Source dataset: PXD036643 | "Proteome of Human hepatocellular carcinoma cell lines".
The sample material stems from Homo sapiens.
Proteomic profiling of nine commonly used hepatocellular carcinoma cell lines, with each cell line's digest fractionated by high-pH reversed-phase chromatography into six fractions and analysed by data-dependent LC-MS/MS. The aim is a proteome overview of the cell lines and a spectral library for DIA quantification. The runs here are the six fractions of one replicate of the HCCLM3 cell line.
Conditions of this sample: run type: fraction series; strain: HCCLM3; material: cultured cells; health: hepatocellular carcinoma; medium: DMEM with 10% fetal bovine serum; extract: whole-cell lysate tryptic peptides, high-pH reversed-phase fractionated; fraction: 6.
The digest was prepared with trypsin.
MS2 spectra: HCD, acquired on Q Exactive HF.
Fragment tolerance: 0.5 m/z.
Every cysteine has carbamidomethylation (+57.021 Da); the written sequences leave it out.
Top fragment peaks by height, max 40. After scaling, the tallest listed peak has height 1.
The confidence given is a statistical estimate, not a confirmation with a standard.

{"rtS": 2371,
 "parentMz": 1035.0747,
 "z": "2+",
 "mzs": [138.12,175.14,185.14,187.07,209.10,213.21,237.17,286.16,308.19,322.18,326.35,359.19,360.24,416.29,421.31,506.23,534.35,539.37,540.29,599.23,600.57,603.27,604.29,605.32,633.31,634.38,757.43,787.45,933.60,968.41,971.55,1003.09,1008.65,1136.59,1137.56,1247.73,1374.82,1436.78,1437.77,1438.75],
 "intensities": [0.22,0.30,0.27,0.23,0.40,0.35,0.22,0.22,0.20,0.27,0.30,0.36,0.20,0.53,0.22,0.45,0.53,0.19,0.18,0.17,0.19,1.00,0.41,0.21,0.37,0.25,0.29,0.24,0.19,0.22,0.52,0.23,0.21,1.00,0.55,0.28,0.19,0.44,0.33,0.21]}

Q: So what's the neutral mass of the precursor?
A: It is 2068.135 Da, since (m/z − 1.00728) × 2 gives that value.

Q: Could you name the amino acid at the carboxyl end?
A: Arginine [R].

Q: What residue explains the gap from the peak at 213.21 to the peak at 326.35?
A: The spacing of 113.14 matches leucine or isoleucine (L/I), whose residue mass is 113.08.

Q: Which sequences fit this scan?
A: {"VILAHVTAQPAPNPEDLKR": 0.99}

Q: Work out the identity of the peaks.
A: y1 (175.14) | y3 (416.29) | y6 (757.43) | y8 (968.41) | y10 (1136.59) | y13 (1436.78) | b2 (213.21) | b3 (326.35) | b5 (534.35) | b9 (933.60) | y2-NH3 (286.16) | y11-NH3 (1247.73) | b3-H2O (308.19) | b8-H2O (787.45) | a2 (185.14) | b6 or y11 2+ (633.31) | y10 isotope (1137.56) | y13 isotope (1437.77)

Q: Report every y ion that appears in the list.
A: y1, y3, y6, y8, y10 and y13.

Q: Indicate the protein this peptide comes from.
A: Alpha-2-macroglobulin (A2M, Q7SIH1, Bos taurus), residues 1249 to 1267.